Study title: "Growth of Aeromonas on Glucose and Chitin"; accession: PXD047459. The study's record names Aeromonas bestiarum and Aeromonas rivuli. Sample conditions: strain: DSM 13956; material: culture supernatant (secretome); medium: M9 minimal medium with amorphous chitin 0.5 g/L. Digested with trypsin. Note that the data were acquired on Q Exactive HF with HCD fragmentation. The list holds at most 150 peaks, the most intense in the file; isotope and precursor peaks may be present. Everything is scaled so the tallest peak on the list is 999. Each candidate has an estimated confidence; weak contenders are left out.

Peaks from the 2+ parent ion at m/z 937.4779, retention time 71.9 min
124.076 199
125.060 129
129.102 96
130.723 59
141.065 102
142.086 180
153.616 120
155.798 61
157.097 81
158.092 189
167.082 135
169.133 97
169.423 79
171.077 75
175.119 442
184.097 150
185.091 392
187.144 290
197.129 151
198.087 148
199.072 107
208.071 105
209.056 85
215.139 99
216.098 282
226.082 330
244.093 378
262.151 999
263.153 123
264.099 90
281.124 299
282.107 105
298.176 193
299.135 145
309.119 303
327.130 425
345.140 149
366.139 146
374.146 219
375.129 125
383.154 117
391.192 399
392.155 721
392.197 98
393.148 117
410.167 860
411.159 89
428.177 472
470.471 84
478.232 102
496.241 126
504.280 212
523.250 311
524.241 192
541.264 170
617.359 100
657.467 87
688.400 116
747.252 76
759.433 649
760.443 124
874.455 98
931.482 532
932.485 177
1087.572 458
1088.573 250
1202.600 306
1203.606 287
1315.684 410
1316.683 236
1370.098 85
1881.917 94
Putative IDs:
#1 ENTTIIDGVGDAALIESR | very high
Formula: C78H132N22O31
Calculated mass: 1872.9429 Da
Precursor mass error: -0.9 ppm
Intensity explained: 57%
Fragment matches: 129.10 [int(GV-CO)]; 157.10 [int(GV)]; 158.09 [y1-NH3]; 175.12 [y1]; 187.14 [int(TI-CO)]; 197.13 [int(TI-H2O)]; 215.14 [int(TI)]; 216.10 [a2]; 226.08 [b2-H2O]; 244.09 [b2]; 262.15 [y2]; 263.15 [y2 M+1]; 327.13 [b3-H2O]; 345.14 [b3]; 391.19 [y3]; 392.20 [y3 M+1]; 428.18 [b4-H2O]; 504.28 [y4]; 541.26 [b5-H2O]; 617.36 [y5]; 688.40 [y6]; 759.43 [y7]; 760.44 [y7 M+1]; 874.46 [y8]; 931.48 [y9]; 932.49 [y9 M+1]; 1087.57 [y11]; 1088.57 [y11 M+1]; 1202.60 [y12]; 1203.61 [y12 M+1]; 1315.68 [y13]; 1316.68 [y13 M+1]